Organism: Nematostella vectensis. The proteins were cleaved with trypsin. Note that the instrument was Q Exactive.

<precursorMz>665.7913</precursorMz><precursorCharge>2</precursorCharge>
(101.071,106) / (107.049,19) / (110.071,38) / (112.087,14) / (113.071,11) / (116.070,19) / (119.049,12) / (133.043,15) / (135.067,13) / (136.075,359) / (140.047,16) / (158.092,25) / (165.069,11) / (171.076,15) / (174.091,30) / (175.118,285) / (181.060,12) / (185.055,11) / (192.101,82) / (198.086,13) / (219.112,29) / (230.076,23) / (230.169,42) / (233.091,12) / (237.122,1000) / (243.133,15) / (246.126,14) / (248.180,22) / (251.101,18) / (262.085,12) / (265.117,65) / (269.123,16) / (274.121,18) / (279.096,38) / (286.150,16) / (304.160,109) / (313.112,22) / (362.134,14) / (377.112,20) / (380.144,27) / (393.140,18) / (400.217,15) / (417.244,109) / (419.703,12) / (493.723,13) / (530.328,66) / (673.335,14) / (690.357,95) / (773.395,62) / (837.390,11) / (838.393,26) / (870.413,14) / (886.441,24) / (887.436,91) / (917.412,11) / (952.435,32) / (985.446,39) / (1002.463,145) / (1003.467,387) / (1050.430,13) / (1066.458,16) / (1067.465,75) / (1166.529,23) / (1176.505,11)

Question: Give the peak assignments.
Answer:
ion	m/z
y1	175.12
y2	304.16
y3	417.24
y4	530.33
y5	690.36
y6	837.39
y8	1066.46
b2	265.12
b3	380.14
y1-NH3	158.09
y2-H2O	286.15
y3-NH3	400.22
y5-NH3	673.34
y6-CH4SO	773.40
y7-CH4SO	887.44
y8-CH4SO	1002.46
b3-H2O	362.13
a2	237.12
int. DN	230.08
int. LE	243.13
int. C[Carbamidomethyl]L-CO	246.13
int. YD-CO	251.10
int. NM[Oxidation]	262.09
int. C[Carbamidomethyl]L	274.12
int. YD	279.10
int. DNM[Oxidation]	377.11
int. YDN	393.14
immonium R-NH3	112.09
immonium C(cam)	133.04
immonium Y	136.08

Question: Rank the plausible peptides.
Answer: TYDNM[Oxidation]C[Carbamidomethyl]LLER
Confidence in the match: high, 99%

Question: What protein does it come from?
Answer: Kazal-like domain-containing protein (NEMVEDRAFT_v1g113651, A7SCV8), residues 27 to 36.